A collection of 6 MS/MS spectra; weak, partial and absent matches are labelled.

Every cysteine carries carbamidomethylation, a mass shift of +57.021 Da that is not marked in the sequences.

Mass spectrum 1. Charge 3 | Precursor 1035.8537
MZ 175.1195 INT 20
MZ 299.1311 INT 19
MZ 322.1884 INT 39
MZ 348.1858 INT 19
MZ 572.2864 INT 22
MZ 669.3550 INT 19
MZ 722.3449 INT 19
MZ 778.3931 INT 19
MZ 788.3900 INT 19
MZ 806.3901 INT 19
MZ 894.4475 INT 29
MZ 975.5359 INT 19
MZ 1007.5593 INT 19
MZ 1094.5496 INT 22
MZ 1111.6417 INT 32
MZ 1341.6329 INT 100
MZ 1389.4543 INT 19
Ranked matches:
1. FVTLEDTPLIGVTQSYSCSLEQISDFR	0.90
Neutral mass: 3104.539 Da
Ions assigned: y1 (175.1195); y2 (322.1884); y7 (894.4475); y9 (1094.5496); y11 (1341.6329); b3 (348.1858); b7 (806.3901); b7-H2O (788.3900)

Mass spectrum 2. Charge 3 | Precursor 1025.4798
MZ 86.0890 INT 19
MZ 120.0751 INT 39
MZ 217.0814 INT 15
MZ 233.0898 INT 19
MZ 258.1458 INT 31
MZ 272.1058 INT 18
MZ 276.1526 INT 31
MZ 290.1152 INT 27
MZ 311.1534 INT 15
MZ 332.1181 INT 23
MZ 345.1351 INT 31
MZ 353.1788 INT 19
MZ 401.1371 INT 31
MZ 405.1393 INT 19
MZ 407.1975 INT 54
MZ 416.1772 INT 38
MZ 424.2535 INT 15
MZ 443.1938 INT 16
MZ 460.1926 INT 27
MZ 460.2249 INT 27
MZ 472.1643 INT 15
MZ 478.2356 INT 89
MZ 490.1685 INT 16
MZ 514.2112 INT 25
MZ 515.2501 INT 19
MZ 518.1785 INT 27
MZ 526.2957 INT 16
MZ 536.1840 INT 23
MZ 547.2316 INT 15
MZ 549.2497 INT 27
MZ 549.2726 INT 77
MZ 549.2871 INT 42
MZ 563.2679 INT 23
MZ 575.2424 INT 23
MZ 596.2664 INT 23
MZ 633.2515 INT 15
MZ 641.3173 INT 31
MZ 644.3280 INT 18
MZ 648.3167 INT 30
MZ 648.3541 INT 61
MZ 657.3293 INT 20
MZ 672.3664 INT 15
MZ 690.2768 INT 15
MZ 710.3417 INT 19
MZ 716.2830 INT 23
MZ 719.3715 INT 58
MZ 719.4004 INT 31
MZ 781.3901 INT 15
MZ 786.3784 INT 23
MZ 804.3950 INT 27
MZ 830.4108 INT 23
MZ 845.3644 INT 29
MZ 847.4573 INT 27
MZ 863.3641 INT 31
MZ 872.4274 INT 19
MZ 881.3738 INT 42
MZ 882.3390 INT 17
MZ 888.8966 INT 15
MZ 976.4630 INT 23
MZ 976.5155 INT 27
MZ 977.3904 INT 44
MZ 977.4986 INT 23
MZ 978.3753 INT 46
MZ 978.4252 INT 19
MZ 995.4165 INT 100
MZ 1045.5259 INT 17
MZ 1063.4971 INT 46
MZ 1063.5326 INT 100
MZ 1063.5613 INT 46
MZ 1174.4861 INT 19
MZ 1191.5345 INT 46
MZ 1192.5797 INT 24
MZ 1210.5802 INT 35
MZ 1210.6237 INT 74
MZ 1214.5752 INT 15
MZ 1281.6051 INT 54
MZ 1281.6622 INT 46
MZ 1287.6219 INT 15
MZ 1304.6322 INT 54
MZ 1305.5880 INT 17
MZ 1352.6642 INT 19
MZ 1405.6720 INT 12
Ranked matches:
1. MGTMDPTFNPVITDDSAAFSEQAVAAMEK	0.99
Neutral mass: 3073.418 Da
Ions assigned: y2 (276.1526); y3 (407.1975); y4 (478.2356); y5 (549.2726); y7 (719.3715); y9 (976.4630); y10 (1063.4971); y11 (1210.5802); y12 (1281.6051); y12(2+) (641.3173); y13 (1352.6642); b3 (290.1152); b5 (536.1840); b11 (1191.5345); b13 (1405.6720); y2-H2O (258.1458); y4-H2O (460.2249); y8-NH3 (830.4108); y11-H2O (1192.5797); b3-H2O (272.1058); b5-H2O (518.1785); b7-H2O (716.2830); b9-H2O (977.3904); b9-NH3 (978.3753); b11-NH3 (1174.4861); int. SEQA (416.1772); int. NPVI (424.2535)

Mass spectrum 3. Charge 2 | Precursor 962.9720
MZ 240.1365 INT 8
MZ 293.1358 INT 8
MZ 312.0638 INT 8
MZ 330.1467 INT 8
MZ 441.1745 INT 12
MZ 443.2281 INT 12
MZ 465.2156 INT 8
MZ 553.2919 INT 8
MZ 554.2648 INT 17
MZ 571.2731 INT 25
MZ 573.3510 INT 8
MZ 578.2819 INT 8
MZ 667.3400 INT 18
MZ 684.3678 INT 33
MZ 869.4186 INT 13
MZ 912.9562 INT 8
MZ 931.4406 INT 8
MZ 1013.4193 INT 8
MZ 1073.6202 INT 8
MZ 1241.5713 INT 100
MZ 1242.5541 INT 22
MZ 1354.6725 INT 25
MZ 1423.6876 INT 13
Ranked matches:
1. AAALDELIPGLLSEY[+79.9663]NR	0.40
2. AAALDELIPGLLS[+79.9663]EYNR	0.20
The fragments leave the site open.
Neutral mass: 1923.929 Da
Ions assigned, taking the likeliest candidate: y10 (1241.5713); y11 (1354.6725); b6 (571.2731); b7 (684.3678)

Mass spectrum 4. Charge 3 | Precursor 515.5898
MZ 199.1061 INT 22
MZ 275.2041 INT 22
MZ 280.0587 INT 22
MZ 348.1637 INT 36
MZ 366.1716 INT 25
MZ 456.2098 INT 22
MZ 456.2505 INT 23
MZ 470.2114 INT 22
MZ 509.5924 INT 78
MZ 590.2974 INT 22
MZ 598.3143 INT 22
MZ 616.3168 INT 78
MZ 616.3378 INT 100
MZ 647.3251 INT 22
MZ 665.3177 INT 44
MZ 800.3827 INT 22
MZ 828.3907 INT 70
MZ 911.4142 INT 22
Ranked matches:
1. EVHIEGYTPEDKK	0.90
Neutral mass: 1543.748 Da
Ions assigned: y2 (275.2041); y5 (616.3378); y10(2+) (590.2974); b3 (366.1716); b6 (665.3177); b7 (828.3907); y5-H2O (598.3143); b3-H2O (348.1637); b6-H2O (647.3251); b8-H2O (911.4142); b8-H2O(2+) (456.2098); precursor-H2O(3+) (509.5924); int. TP (199.1061)

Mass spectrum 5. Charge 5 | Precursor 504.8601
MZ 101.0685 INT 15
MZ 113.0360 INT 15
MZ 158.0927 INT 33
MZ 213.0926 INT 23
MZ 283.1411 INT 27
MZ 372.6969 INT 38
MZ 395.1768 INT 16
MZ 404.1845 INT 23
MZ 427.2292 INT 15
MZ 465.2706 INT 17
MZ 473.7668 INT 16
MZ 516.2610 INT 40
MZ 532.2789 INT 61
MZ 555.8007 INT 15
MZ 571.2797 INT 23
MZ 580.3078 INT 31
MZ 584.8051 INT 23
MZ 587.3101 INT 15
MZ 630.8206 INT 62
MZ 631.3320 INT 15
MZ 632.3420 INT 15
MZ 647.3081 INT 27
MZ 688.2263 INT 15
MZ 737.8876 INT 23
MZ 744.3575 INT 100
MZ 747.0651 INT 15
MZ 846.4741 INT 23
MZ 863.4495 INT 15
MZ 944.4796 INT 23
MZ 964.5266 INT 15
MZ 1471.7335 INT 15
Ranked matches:
1. NAPPPTKPVETQTQSTVPDKNDR	0.90
Neutral mass: 2519.264 Da
Ions assigned: y3 (404.1845); y4 (532.2789); y5 (647.3081); y6 (744.3575); y8 (944.4796); y9(2+) (516.2610); b3 (283.1411); b12(2+) (630.8206); y10-H2O(2+) (571.2797); b14-H2O (1471.7335); a2 (158.0927)

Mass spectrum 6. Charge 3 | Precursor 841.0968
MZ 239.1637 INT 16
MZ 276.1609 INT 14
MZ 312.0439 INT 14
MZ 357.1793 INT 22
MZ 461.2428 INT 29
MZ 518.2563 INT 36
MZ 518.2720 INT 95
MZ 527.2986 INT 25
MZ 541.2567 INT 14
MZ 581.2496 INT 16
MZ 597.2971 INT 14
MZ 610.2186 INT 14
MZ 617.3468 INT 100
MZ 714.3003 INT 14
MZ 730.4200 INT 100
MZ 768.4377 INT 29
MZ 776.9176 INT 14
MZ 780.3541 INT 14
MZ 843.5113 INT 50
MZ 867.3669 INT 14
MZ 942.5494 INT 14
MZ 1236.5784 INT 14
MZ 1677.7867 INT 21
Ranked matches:
1. VALQDAGLSVS[+79.9663]DIDDVILVGGQTR	0.55
2. VALQDAGLS[+79.9663]VSDIDDVILVGGQTR	0.30
The fragments leave the site open.
Neutral mass: 2520.269 Da
Ions assigned, taking the likeliest candidate: y4 (461.2428); y5 (518.2720); y6 (617.3468); y7 (730.4200); y8 (843.5113); b8 (768.4377); b12 (1236.5784); int. LQD (357.1793)

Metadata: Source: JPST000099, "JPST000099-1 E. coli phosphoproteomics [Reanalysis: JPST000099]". In terms of species, the sample is from Escherichia coli. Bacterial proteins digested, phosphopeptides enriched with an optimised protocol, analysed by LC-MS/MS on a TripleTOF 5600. Digestion: trypsin. Mass spectrometer: TripleTOF 5600.